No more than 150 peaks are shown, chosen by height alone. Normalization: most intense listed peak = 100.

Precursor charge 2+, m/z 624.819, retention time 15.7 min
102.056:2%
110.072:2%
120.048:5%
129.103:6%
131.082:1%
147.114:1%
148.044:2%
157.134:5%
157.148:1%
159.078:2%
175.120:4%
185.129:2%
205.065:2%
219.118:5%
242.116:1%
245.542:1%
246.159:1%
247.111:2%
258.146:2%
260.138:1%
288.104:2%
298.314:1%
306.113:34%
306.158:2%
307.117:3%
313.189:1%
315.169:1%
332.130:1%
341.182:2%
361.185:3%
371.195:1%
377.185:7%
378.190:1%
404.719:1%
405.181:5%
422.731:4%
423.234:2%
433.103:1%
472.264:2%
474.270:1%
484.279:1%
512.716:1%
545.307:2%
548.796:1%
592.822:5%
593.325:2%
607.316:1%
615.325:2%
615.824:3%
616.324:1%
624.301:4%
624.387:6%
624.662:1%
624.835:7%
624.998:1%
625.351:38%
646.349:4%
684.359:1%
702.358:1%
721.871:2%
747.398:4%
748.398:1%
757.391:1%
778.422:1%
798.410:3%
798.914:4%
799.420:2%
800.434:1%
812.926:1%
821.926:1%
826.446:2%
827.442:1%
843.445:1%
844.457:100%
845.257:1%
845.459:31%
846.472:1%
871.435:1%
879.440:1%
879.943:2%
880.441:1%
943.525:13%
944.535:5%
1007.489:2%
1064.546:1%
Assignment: TGM(ox)VPTTAIGER - 99%
Modified residues: oxidation on M3
Molecular formula: C51H89N15O19S
Calculated mass: 1247.6180 Da
Matched intensity: 68%
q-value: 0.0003
Observed mass: 1247.623 Da
Interpreted peaks:
ion	m/z
y1	175.120
y3	361.185
y4	474.270
y5	545.307
y6	646.349
y7	747.398
y8	844.457
y8 2+	422.731
y9	943.525
y9 2+	472.264
b2	159.078
b3	306.113
b4	405.181
y6-NH3 2+	315.169
y8-H2O	826.446
b3-CH4SO	242.116
b3-H2O	288.104
b4-CH4SO	341.182
a2	131.082
a4	377.185
prec-CH4SO 2+	592.822
internal-AI-CO	157.134
internal-AI	185.129
internal-GM(ox)	205.065
internal-M(ox)V-CO	219.118
internal-M(ox)V	247.111
internal-PTTA	371.195
internal-PTTAI	484.279
immonium E	102.056
b3 13C	307.117
a4 13C	378.190
y8 2+ 13C	423.234
prec-CH4SO 2+ 13C	593.325
y7 13C	748.398
y8-H2O 13C	827.442
y8 13C	845.459
y9 13C	944.535

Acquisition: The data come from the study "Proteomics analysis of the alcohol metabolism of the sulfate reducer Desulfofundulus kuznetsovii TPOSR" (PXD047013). The sample was obtained from Desulfofundulus sp. TPOSR. Experimental condition: strain: TPOSR (DSM 110707); genome: GCF_011393055.1; material: cells; treatment: lactate (20 mM) as electron donor; time: mid-exponential phase. Enzymatic digestion was performed using trypsin. The measurements used Orbitrap Exploris 480 as the mass spectrometer and HCD for fragmentation.